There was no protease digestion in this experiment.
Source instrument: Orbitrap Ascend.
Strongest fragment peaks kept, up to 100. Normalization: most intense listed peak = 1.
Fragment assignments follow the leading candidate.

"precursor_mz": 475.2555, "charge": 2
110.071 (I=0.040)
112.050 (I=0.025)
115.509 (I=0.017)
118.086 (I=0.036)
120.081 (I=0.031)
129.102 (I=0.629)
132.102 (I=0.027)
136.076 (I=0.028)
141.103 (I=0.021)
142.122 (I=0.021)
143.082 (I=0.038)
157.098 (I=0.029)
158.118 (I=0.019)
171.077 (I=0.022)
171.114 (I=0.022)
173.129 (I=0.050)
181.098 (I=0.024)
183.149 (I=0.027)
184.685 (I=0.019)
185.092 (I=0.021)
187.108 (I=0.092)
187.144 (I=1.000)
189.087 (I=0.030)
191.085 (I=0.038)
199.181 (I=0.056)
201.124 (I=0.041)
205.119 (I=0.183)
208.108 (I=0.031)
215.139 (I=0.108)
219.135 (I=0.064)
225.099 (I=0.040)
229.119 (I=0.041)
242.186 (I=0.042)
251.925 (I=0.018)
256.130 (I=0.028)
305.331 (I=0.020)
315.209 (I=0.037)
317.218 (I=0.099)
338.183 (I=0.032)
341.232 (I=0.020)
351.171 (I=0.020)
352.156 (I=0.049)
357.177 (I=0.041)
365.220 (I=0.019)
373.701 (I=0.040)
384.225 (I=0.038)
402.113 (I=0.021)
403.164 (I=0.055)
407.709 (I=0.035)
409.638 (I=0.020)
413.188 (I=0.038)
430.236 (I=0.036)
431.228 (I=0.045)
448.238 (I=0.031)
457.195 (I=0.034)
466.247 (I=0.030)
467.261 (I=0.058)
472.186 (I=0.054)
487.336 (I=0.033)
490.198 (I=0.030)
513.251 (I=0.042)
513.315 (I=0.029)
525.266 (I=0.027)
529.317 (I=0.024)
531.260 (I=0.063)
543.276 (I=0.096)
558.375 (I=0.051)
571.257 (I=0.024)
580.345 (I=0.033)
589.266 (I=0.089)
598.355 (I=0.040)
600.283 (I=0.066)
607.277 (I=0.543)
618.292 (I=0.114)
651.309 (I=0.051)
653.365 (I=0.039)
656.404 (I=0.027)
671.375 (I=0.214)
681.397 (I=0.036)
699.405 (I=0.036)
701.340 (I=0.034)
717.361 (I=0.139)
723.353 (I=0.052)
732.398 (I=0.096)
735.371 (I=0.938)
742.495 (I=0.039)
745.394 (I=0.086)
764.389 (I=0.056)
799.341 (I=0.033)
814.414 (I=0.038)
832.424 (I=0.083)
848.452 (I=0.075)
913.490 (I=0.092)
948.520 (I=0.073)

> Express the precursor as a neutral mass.
Evaluating 2 × (m/z − 1.00728) gives 948.496 Da.

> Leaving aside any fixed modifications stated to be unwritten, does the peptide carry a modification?
Yes. Reportable: oxidation on M7.

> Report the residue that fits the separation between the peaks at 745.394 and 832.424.
The gap is 87.030, which matches serine (S), residue mass 87.032.

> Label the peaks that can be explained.
118.086 (y1), 205.119 (y2), 352.156 (y3), 607.277 (y6), 735.371 (y7), 848.452 (y8), 215.139 (b2), 598.355 (b6), 745.394 (b7), 832.424 (b8), 187.108 (y2-H2O), 543.276 (y6-CH4SO), 589.266 (y6-H2O), 671.375 (y7-CH4SO), 717.361 (y7-H2O), 580.345 (b6-H2O), 681.397 (b7-CH4SO), 814.414 (b8-H2O), 407.709 (b8-H2O^2+), 187.144 (a2), 466.247 (precursor-H2O^2+), 242.186 (LK internal), 256.130 (PGT internal), 384.225 (KPGT internal), 403.164 (PGTM(ox) internal), 490.198 (PGTM(ox)S internal)

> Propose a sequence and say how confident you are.
TLKPGTM(ox)SV, probability 0.99